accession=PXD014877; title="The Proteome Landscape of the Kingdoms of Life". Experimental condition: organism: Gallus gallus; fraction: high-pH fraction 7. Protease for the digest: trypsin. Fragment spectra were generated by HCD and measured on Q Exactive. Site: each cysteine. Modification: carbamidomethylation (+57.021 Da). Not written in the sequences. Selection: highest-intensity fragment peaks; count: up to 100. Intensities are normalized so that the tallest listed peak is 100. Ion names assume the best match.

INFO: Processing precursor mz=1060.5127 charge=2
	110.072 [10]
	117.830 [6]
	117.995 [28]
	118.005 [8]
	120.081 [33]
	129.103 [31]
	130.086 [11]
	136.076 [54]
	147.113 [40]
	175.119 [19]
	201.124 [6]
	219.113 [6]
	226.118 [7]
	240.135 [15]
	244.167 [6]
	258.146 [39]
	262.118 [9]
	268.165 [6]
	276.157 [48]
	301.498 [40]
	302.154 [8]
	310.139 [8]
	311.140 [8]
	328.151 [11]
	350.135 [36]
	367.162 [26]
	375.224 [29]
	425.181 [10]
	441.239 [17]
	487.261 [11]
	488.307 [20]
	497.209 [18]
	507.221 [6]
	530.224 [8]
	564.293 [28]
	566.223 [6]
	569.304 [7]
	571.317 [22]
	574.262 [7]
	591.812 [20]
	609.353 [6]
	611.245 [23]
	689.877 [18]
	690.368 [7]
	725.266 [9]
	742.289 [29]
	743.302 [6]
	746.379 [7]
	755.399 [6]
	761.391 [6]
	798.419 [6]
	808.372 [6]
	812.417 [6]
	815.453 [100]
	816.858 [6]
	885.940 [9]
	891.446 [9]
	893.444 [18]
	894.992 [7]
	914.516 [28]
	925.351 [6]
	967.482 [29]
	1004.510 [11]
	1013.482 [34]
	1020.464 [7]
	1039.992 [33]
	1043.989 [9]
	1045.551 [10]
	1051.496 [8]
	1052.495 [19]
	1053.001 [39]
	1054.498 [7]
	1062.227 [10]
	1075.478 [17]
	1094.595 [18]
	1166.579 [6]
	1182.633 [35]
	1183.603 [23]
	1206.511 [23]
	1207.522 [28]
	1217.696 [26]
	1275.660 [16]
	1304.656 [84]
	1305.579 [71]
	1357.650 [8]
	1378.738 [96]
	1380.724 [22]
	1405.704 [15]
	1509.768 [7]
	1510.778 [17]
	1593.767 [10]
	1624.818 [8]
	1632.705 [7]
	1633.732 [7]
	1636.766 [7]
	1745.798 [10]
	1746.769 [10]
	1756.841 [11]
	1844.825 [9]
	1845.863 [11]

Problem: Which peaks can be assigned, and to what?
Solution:
y1+ 147.113
y2+ 276.157
y3+ 375.224
y4+ 488.307
y7+ 815.453
y8+ 914.516
y9+ 1045.551
y10+ 1182.633
y10++ 591.812
y12+ 1378.738
y12++ 689.877
y13+ 1509.768
y13++ 755.399
y14++ 812.417
y15++ 885.940
y16++ 967.482
b3+ 350.135
b4+ 497.209
b5+ 611.245
b6+ 742.289
b9+ 1075.478
b10+ 1206.511
b11+ 1305.579
b14+ 1632.705
b14++ 816.858
b15+ 1745.798
y1-H2O+ 129.103
y1-NH3+ 130.086
y2-H2O+ 258.146
y7-NH3+ 798.419
y13-H2O++ 746.379
b6-NH3+ 725.266
p-H2O++ 1051.496
internal FN 262.118
internal PTE-H2O 310.139
internal YF 311.140
internal PTE 328.151
internal YFN 425.181
internal PVHMV 564.293
imm(H) 110.072
imm(F) 120.081
imm(Y) 136.076
b10+ isotope 1207.522

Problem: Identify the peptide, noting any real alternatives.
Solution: ADYFNMPVHMVPTELVEK
Match confidence: confident, 99%